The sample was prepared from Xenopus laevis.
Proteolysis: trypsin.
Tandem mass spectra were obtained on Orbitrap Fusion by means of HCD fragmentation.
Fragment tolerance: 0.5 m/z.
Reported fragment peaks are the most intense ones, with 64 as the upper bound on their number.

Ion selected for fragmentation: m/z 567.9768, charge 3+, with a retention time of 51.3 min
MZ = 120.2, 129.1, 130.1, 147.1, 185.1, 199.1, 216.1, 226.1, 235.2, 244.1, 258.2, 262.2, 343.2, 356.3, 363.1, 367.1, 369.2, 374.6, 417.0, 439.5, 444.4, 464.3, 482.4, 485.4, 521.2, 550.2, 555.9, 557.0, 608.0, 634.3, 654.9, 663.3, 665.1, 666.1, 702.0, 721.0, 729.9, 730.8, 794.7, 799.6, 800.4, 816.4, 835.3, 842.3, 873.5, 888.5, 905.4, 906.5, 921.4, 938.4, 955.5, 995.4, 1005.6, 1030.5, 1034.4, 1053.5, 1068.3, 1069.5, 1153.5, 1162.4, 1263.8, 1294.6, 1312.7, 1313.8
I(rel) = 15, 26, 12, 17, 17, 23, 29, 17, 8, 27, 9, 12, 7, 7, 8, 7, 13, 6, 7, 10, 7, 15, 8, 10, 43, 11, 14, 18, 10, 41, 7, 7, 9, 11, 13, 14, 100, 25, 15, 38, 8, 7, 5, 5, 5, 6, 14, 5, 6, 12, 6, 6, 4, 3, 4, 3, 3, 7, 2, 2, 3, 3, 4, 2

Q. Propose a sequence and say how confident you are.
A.
  NEGAGRVIGTLLGTTDK [99%]

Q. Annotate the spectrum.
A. 129.1 is y1-18, 147.1 is y1, 216.1 is a2, 226.1 is b2-18, 244.1 is b2, 262.2 is y2, 363.1 is y3, 464.3 is y4, 521.2 is y5, 634.3 is y6, 666.1 is y13(2+), 721.0 is b15(2+) or y15-18(2+), 729.9 is y15(2+), 794.7 is y16(2+), 888.5 is y9-17, 905.4 is y9, 906.5 is y9 isotope, 955.5 is b10

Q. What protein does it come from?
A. Eukaryotic translation initiation factor 3 subunit F (EIF3F, A0A248RGK4), residues 38 to 54 (not unique: other genes encoding it, 3).

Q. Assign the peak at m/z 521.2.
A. Ion y5 is the peak at m/z 521.2: the last 5 residues (GTTDK), charge 1+.

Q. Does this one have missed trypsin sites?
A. Number missed: 1, directly after R6.

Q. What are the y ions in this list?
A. y1, y2, y3, y4, y5, y6, y9, y13, y15 and y16.